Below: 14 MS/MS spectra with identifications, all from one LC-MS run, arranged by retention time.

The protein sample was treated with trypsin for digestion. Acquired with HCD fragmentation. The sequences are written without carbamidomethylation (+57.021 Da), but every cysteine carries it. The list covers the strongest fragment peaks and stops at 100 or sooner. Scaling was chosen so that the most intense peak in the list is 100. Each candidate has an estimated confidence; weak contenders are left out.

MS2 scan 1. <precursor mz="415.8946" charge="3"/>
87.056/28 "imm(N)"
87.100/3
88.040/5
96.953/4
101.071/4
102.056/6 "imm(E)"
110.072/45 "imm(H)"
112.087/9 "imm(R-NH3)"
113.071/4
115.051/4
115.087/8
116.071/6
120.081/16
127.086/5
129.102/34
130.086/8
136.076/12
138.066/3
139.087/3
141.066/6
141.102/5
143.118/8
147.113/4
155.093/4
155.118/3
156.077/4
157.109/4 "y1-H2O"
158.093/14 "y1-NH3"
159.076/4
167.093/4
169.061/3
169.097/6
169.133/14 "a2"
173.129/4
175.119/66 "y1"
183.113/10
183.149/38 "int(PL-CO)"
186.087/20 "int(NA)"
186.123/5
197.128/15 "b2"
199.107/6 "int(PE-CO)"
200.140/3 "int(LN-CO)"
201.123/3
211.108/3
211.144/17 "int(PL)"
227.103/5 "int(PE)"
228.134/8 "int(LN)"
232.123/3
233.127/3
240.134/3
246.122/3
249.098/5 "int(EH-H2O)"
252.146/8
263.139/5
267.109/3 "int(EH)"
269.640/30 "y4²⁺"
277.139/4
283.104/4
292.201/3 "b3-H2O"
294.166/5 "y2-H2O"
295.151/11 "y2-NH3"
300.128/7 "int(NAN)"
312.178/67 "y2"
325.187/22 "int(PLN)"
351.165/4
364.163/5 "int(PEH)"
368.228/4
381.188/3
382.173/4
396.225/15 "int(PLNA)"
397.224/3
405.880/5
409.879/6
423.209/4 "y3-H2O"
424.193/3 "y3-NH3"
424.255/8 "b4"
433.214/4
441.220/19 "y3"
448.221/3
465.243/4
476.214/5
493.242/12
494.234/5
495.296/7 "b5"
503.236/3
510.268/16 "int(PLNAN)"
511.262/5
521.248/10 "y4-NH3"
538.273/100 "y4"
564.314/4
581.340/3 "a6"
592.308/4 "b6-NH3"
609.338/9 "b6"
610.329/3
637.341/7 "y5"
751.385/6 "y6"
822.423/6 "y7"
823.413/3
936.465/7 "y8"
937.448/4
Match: VPLNANVPEHR
Confidence in the match: secure
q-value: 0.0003

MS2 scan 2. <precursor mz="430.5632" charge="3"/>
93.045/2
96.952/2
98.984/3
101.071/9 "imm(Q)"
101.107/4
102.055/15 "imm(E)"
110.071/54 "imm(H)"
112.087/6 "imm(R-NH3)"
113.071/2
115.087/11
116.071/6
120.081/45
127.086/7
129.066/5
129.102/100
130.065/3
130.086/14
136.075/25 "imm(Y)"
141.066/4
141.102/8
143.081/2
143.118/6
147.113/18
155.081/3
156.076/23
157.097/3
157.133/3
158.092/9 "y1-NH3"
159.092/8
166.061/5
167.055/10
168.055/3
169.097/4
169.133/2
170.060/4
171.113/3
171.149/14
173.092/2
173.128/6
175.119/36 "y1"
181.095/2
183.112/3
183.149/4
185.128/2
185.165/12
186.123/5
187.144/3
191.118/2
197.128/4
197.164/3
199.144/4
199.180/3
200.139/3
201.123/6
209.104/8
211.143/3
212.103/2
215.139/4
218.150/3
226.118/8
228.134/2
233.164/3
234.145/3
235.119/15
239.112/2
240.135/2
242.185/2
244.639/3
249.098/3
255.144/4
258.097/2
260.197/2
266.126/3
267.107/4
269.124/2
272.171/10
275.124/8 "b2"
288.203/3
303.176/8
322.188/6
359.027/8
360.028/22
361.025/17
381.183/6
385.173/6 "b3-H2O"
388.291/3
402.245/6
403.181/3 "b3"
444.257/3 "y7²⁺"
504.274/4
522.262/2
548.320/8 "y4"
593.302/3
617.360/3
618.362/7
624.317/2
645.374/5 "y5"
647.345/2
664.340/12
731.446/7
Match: HHQLEPPIYR
Confidence in the match: probable
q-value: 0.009

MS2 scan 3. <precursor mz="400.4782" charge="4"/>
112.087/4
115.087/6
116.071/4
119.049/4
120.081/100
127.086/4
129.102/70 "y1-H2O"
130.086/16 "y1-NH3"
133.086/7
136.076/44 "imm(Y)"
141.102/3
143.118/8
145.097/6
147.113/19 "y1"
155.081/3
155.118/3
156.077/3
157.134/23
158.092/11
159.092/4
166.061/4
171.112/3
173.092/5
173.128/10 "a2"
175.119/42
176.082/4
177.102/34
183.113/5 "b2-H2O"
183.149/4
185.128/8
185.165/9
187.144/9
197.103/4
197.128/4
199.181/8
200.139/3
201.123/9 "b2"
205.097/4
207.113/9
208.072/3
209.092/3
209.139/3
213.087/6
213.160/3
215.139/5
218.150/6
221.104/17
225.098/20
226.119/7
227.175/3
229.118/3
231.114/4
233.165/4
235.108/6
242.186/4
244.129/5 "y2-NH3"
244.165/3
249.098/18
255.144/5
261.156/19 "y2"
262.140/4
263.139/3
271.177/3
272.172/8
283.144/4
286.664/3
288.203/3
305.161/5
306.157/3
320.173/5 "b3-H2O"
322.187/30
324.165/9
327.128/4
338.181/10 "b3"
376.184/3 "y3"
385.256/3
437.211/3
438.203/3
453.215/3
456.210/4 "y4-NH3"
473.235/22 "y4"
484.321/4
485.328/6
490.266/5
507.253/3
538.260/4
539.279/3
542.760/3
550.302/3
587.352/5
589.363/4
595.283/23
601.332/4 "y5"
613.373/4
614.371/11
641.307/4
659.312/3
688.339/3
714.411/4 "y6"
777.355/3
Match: LSHVYTAILKPDNK
Confidence in the match: secure
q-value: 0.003

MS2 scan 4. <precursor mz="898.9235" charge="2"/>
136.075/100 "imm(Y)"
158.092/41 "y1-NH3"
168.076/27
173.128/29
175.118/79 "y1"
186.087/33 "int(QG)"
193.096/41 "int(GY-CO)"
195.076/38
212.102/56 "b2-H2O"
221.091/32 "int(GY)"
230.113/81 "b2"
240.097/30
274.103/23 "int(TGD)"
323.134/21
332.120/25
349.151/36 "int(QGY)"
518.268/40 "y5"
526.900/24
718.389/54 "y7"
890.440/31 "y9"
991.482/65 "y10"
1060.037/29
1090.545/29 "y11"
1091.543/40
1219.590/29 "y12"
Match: TQQGYEVTGDTVSNAAR
Confidence in the match: secure
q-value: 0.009

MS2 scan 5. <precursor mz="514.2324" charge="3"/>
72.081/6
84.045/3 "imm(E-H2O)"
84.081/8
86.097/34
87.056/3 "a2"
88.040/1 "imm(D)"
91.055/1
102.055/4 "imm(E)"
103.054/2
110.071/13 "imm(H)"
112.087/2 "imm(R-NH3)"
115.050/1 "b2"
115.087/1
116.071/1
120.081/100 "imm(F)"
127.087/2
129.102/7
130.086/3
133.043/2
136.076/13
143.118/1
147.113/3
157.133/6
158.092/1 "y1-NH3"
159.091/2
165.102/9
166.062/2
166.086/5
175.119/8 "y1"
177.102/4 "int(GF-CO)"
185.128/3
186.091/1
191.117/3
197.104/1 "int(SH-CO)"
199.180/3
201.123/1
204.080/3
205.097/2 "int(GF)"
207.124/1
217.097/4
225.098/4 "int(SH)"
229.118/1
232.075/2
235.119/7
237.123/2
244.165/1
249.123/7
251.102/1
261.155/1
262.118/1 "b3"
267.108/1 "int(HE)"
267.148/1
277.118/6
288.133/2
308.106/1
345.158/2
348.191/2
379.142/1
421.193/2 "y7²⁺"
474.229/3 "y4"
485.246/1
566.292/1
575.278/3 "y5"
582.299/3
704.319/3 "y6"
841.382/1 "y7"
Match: GGFFGFSHETPSDR
Confidence in the match: secure
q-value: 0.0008

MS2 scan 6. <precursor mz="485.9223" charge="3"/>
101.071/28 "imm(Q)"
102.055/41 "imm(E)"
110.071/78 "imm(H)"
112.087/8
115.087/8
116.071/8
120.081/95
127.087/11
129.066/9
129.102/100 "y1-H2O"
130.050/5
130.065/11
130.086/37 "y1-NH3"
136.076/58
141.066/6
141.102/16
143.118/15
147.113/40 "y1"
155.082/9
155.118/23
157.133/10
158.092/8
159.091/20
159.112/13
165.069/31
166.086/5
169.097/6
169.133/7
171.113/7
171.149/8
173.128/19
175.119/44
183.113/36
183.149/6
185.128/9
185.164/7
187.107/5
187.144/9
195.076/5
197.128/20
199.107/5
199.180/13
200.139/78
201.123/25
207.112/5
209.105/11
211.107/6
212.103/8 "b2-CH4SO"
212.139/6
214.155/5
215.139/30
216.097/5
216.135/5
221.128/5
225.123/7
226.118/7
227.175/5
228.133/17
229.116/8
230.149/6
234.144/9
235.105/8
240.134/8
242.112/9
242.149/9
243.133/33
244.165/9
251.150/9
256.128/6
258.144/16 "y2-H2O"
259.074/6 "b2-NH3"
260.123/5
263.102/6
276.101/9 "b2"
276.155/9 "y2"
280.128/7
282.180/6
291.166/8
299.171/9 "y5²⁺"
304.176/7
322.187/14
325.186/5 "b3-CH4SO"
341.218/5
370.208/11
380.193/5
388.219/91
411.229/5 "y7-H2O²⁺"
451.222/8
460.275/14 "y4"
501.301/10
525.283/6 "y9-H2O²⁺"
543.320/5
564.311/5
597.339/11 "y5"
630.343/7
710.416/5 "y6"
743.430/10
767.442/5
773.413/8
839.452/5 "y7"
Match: M[Oxidation]QLEVELHALEK
Confidence in the match: secure
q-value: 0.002

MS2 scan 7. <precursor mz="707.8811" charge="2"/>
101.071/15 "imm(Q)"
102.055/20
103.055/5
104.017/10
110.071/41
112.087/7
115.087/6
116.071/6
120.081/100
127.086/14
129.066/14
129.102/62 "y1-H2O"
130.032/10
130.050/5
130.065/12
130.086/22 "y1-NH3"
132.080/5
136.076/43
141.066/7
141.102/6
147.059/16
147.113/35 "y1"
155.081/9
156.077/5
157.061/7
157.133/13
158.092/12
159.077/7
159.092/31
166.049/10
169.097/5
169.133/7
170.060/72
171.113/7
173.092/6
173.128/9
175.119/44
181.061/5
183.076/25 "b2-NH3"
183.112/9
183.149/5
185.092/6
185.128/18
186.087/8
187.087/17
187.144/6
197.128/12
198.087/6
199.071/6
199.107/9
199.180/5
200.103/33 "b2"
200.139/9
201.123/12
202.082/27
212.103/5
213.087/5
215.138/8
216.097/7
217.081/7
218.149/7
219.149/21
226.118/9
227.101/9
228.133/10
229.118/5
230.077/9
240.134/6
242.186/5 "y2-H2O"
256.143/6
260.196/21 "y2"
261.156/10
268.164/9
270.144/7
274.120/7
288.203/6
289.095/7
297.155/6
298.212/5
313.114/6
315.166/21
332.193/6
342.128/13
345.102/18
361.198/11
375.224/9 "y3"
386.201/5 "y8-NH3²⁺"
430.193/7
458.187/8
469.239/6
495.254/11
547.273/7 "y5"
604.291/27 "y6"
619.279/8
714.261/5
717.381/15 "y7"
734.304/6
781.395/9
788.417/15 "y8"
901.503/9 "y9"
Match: AQSNLLAIGGDDLK
Confidence in the match: secure
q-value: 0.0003

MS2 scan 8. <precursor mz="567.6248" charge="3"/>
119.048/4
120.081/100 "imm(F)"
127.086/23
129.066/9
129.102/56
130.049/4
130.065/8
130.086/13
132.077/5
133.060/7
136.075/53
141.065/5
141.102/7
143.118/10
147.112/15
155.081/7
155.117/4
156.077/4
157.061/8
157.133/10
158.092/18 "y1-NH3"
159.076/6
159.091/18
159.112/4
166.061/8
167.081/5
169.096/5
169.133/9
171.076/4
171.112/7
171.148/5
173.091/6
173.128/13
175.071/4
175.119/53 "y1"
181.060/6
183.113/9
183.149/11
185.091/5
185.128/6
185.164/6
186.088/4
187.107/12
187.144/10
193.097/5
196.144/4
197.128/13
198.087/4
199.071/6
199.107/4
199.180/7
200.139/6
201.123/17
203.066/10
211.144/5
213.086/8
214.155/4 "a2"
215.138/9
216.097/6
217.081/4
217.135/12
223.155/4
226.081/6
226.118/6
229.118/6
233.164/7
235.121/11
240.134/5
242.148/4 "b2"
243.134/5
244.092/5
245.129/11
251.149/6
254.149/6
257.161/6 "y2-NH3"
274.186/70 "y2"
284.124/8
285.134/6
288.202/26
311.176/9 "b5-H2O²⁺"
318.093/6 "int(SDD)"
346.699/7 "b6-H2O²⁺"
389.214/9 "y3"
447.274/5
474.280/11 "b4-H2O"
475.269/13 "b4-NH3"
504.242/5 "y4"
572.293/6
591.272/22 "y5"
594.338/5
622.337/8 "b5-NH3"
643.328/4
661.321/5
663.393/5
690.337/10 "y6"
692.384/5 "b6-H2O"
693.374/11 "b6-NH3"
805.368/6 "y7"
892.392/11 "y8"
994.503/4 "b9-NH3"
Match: QLLHFAVSDVSDDVR
Confidence in the match: secure
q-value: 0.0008

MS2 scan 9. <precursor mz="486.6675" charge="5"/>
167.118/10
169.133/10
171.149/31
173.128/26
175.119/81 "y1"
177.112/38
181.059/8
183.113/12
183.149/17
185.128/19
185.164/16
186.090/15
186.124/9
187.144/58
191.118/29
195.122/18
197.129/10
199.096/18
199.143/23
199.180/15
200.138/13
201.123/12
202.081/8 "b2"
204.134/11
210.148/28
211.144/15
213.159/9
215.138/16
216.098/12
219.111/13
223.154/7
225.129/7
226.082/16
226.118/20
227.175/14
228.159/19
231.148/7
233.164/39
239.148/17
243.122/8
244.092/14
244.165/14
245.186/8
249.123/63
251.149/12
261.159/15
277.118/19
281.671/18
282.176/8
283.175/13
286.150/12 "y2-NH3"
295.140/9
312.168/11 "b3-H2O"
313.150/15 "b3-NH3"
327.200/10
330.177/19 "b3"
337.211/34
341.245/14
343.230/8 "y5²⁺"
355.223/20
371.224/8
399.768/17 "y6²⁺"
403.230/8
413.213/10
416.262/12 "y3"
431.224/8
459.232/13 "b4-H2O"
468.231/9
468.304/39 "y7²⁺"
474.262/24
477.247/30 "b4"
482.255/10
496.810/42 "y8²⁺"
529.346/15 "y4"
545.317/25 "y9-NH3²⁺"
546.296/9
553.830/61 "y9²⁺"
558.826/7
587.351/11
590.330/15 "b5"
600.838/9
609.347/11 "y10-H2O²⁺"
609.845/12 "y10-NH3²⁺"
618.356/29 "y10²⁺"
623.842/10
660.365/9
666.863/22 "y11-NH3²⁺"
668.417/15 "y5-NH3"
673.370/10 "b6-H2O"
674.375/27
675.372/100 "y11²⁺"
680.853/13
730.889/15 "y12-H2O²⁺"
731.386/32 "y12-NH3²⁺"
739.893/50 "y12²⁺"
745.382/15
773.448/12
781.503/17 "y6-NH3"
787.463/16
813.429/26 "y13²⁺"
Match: SNKFLTLFENENGHIRLLQR
Confidence in the match: secure
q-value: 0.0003

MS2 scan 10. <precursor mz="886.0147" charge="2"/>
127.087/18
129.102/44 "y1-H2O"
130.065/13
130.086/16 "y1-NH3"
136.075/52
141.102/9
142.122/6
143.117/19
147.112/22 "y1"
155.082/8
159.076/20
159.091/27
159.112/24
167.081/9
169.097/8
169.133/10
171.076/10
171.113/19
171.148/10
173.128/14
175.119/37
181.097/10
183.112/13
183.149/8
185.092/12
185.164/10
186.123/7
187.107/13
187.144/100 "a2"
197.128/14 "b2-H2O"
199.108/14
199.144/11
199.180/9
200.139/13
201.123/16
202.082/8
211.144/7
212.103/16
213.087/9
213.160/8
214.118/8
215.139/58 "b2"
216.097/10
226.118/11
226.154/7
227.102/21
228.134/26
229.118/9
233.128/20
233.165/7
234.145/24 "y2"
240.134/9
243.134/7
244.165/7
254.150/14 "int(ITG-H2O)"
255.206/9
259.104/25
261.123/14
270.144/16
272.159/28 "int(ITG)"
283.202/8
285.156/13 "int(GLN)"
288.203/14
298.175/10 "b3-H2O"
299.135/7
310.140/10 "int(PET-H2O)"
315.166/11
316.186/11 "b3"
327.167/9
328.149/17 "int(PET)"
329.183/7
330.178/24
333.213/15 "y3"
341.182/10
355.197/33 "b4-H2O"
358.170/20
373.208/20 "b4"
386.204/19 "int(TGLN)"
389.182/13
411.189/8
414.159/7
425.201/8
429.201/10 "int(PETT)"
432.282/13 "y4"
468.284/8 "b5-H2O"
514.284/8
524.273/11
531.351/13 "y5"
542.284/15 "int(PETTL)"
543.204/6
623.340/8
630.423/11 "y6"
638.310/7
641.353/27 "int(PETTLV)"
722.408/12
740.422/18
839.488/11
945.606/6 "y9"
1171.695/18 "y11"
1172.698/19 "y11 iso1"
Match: TITGLNPETTLVVVVSK
Confidence in the match: secure
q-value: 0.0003

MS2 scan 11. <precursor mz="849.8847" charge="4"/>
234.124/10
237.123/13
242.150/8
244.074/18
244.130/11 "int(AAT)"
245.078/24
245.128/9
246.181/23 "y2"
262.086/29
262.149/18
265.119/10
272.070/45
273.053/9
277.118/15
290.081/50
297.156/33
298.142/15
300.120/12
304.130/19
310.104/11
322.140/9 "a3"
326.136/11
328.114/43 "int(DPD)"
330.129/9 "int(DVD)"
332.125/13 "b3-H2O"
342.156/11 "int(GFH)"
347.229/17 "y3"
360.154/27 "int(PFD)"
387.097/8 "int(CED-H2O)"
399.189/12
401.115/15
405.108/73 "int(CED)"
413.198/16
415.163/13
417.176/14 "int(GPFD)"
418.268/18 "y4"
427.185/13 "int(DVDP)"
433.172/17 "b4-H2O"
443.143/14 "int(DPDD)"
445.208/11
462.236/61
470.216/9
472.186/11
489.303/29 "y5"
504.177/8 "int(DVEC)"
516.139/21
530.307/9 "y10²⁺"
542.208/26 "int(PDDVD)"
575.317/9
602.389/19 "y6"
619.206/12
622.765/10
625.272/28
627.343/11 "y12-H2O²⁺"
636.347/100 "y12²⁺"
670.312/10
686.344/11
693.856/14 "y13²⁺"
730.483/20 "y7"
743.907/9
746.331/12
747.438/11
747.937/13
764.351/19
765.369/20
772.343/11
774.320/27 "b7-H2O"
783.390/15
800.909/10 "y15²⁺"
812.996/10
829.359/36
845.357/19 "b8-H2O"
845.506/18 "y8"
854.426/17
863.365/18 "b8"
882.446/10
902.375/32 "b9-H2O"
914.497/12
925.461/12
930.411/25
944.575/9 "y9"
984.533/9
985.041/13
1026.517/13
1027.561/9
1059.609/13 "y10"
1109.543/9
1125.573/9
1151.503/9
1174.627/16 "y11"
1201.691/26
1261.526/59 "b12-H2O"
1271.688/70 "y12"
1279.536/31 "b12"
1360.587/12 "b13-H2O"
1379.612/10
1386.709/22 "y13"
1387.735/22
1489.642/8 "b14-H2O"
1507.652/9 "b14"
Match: EGYTGFHAGPFDVECEDVDPDDVDKLAATVK
Confidence in the match: secure
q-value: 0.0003

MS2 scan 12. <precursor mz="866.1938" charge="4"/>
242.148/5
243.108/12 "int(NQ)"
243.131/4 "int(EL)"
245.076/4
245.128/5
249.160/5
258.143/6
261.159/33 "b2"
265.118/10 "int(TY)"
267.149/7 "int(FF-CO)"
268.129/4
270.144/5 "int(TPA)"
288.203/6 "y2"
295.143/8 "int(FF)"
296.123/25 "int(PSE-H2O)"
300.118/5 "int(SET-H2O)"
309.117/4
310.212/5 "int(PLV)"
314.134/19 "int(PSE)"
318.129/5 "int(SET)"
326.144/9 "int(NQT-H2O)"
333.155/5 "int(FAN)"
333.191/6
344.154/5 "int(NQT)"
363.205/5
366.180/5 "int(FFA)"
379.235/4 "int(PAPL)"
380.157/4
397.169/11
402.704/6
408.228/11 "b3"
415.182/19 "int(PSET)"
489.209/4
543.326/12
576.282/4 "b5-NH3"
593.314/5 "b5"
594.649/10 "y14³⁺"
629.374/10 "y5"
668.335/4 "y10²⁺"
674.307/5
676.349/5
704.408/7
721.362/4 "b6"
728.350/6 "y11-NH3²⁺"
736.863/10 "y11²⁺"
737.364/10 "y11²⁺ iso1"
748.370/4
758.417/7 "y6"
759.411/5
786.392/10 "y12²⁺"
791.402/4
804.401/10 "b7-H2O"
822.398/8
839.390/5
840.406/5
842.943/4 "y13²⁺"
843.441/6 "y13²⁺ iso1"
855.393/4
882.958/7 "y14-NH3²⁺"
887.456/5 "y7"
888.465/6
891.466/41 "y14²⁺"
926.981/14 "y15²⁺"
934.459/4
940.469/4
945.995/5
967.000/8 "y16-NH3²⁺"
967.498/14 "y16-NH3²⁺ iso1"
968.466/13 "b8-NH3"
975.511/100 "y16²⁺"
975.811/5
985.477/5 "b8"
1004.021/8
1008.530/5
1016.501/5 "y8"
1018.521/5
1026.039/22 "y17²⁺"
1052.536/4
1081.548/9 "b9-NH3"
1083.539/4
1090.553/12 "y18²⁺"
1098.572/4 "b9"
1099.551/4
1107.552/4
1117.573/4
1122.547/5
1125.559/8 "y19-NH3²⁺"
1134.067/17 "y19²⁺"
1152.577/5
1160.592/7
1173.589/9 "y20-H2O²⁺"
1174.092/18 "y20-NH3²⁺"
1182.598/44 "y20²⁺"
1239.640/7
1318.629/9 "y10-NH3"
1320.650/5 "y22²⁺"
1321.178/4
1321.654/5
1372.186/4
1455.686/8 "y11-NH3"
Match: IFFANQTYLPSETPAPLVHYREEELNNLR
Confidence in the match: secure
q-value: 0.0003

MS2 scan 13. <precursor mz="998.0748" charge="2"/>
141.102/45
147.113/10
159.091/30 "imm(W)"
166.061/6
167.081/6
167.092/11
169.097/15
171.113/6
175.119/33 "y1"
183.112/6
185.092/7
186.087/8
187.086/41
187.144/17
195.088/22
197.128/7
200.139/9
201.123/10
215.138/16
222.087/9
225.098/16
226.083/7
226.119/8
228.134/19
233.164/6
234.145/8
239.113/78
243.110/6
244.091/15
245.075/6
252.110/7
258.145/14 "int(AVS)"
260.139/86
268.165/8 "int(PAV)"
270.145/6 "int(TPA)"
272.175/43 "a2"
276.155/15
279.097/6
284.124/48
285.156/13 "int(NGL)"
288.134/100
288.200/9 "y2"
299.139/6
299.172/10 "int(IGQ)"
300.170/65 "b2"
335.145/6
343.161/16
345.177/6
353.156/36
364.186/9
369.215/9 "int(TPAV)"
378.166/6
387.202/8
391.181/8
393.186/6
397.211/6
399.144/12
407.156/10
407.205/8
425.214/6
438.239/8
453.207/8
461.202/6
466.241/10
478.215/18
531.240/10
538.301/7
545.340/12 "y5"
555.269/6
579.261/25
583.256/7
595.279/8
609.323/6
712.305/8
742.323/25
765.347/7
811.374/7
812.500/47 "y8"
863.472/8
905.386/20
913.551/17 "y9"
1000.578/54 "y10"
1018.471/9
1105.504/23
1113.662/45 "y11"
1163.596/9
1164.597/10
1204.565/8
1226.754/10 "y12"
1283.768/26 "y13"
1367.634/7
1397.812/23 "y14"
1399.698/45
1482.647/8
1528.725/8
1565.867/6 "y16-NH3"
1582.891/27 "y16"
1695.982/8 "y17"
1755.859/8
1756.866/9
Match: IWIGQNGLLSTPAVSAVIR
Confidence in the match: secure
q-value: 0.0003
Further peaks fit a co-eluting peptide: TWVQDYVSLYYTSDEK (2+, m/z 998.96): 147.113 = y1 | 276.155 = y2 | 288.134 = b2 | 387.202 = b3 | 391.181 = y3 | 478.215 = y4 | 579.261 = y5 | 742.323 = y6 | 905.386 = y7 | 1018.471 = y8 | 1105.504 = y9 | 1204.565 = y10 | 1367.634 = y11

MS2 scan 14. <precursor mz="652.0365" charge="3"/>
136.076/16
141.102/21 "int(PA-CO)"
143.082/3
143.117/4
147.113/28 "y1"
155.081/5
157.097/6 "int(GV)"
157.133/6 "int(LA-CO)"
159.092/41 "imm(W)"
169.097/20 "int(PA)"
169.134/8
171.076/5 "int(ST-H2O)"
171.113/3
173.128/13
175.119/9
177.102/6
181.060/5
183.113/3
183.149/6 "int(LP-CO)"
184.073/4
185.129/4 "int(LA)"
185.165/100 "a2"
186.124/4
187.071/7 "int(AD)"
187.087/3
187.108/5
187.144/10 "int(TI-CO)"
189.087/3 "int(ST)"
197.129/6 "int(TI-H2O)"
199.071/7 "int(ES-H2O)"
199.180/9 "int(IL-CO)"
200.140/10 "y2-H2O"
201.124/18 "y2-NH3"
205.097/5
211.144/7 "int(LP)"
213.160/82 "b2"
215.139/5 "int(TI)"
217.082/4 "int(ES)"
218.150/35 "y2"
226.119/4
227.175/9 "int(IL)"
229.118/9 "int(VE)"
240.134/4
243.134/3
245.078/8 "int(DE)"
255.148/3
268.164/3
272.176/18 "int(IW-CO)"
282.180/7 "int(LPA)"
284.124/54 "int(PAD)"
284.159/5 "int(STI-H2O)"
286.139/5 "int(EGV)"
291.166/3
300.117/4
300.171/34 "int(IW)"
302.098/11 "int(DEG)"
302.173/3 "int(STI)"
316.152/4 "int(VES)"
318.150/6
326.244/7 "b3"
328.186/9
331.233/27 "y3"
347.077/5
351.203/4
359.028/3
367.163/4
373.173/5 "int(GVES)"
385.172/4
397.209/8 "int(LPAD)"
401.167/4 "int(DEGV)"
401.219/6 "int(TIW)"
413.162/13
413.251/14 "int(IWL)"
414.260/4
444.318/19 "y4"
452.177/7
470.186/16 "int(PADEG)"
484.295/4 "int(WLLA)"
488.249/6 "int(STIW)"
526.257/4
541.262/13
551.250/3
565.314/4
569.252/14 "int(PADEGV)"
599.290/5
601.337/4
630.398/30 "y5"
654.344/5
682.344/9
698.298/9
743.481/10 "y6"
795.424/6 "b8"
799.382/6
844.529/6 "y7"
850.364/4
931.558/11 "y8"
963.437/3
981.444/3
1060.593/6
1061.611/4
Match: VILPADEGVESTIWLLAK
Confidence in the match: secure
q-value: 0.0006